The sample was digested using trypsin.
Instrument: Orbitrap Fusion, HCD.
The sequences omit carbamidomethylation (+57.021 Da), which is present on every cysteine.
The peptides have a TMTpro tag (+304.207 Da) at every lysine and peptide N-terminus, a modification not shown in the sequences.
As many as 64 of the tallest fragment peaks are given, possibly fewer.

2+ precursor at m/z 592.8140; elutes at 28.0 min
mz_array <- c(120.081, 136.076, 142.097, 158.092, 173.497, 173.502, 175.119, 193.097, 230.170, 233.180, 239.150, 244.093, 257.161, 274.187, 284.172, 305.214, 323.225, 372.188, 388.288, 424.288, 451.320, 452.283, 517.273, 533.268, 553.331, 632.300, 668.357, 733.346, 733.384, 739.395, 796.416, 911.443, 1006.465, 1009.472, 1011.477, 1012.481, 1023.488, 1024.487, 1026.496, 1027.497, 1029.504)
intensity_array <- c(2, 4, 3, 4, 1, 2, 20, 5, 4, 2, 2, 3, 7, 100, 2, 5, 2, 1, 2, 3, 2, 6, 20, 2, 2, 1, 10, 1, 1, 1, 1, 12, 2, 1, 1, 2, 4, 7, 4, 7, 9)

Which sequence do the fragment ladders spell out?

Precursor neutral mass is 1183.613 Da (m/z 592.8140, charge state 2+).

Beginning at water plus a proton (19.018), read the y ions from the C-terminus:
y1 175.119: +156.101 = R
y2 274.187: +99.068 = V
y ion 517.273: +243.086 = a gap that fits D + Q, or E + N, or G + W (order open)
y ion 632.300: +115.027 = D
y ion 733.346: +101.046 = T
Subtracting the last y ion from MH+: 451.27 = F with the terminal +304.21

b ions: N-terminus first, starting mass one proton (1.007):
b1 452.283: +451.276 = F with the terminal +304.21
b2 553.331: +101.048 = T
b3 668.357: +115.026 = D
b4 739.395: +71.038 = A
b5 796.416: +57.021 = G
b6 911.443: +115.027 = D
Difference between MH+ less water and the last b ion: 255.17 = a gap that fits R + V (order open)

The peptide in the match is FTDAGDVR, at 1183.616 Da by calculation.

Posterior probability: 99%
Peak labels: 120.081 [imm. F], 158.092 [y1-NH3], 175.119 [y1], 244.093 [int(DAG)], 257.161 [y2-NH3], 274.187 [y2], 305.214 [whole tag], 372.188 [y3-NH3], 424.288 [a1], 452.283 [b1], 517.273 [y5], 553.331 [b2], 632.300 [y6], 668.357 [b3], 733.346 [y7], 739.395 [b4], 796.416 [b5], 911.443 [b6]